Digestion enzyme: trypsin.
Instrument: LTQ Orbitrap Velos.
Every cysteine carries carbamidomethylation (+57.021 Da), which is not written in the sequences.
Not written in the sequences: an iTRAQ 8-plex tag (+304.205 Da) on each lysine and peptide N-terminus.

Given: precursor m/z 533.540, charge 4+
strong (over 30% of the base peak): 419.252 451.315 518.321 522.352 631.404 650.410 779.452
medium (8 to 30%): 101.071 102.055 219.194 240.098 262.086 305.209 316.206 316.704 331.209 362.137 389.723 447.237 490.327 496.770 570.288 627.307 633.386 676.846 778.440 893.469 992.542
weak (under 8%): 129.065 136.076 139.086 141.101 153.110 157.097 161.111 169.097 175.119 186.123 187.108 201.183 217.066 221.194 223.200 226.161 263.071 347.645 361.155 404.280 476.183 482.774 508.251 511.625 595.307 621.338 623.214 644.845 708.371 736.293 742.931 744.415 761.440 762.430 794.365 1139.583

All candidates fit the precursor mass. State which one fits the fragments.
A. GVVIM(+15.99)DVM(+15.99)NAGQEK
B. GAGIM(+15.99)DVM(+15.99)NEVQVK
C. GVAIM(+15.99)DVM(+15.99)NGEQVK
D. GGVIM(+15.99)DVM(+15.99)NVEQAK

D, which is GGVIM(+15.99)DVM(+15.99)NVEQAK. Matches (b and y ions) = 2 for A, 2 for B, 2 for C and 11 for D.

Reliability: high
Peak identities: 451.32 y1; 226.16 y1^2; 522.35 y2; 650.41 y3; 779.45 y4; 419.25 b2; 518.32 b3; 631.40 b4; 778.44 b5; 893.47 b6; 992.54 b7; 633.39 y3-NH3; 761.44 y4-H2O; 762.43 y4-NH3; 490.33 a3; 157.10 internal-GV; 262.09 internal-M(+15.99)N; 361.16 internal-VM(+15.99)N; 362.14 internal-M(+15.99)DV; 101.07 Imm-Q; 102.06 Imm-E; 305.21 tag ion